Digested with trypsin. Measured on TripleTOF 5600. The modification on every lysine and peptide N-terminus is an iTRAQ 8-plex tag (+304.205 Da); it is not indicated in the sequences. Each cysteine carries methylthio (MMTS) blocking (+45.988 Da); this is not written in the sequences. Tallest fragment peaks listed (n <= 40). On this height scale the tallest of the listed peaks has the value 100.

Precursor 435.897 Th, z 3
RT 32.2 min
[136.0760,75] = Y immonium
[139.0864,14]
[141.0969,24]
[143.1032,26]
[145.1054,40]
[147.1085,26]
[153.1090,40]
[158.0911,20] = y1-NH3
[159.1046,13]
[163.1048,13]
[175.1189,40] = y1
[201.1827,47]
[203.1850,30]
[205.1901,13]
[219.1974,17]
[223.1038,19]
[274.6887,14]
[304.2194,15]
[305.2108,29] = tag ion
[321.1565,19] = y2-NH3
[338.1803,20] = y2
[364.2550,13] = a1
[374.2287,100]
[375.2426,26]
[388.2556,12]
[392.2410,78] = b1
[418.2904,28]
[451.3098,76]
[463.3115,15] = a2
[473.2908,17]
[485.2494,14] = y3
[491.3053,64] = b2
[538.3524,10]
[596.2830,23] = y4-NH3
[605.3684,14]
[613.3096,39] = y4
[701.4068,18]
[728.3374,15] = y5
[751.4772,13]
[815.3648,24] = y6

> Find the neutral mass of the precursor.
1304.669 Da, from (m/z − 1.00728) × 3.

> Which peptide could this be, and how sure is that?
SVSDQFYR 0.99

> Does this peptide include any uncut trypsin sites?
No.

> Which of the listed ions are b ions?
b1 and b2.

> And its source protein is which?
Eukaryotic translation initiation factor 5 (EIF5, P55010), residues 8 to 15.

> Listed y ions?
y1, y2, y3, y4, y5 and y6.